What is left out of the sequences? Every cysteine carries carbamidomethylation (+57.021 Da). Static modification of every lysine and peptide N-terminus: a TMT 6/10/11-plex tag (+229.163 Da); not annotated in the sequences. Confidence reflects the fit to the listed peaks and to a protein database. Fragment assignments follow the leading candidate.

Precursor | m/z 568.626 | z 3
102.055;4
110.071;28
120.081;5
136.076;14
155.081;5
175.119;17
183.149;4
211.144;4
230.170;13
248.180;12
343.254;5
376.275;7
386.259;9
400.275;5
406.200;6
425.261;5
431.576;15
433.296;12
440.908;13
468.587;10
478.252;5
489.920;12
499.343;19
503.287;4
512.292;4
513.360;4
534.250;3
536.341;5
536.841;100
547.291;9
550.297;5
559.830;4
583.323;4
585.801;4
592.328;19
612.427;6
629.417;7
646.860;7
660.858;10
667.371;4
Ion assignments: none made
Sequence: none found
Neutral mass: 1702.856 Da

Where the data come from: Organism: Oceanidesulfovibrio marinus. Sample details: run type: fraction series; strain: CS1; material: cells. Proteins were subjected to digestion with trypsin. The instrument in this experiment was Q Exactive Plus; ions were fragmented by HCD.